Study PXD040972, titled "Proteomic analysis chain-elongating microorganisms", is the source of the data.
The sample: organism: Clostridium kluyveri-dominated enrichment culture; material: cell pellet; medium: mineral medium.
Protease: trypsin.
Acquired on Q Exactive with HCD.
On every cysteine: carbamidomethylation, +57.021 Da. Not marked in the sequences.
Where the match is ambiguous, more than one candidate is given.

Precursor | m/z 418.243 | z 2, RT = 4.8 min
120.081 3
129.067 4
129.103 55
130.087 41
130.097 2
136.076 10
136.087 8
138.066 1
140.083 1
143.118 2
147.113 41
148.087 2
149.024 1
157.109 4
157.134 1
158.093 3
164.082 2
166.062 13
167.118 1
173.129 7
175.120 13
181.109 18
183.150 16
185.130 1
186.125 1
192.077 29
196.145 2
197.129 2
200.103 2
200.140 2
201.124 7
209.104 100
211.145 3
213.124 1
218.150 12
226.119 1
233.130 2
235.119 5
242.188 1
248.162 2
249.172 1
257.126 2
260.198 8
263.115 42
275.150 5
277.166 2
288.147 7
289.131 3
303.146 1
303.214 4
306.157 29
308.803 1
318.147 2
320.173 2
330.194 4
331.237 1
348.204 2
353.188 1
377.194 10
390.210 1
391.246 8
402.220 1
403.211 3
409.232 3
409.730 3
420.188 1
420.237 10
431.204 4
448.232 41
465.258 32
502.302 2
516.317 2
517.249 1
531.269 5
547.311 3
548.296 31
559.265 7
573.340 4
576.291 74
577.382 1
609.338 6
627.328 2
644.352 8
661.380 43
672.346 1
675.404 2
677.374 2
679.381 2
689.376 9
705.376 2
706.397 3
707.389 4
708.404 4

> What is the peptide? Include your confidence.
#1 RYGAQIK (99%)

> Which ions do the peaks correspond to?
147.113 = y1; 260.198 = y2; 516.317 = y5; 679.381 = y6; 320.173 = b2; 377.194 = b3; 448.232 = b4; 576.291 = b5; 689.376 = b6; 129.103 = y1-18; 130.087 = y1-17; 242.188 = y2-18; 303.146 = b2-17; 431.204 = b4-17; 559.265 = b5-17; 672.346 = b6-17; 420.237 = a4; 548.296 = a5; 661.380 = a6; 409.730 = p-17^2; 257.126 = int(GAQ); 420.188 = int(YGAQ); 136.076 = Imm-Y

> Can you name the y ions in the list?
y1, y2, y5 and y6.

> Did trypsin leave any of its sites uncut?
Count: 1. Location: after R1.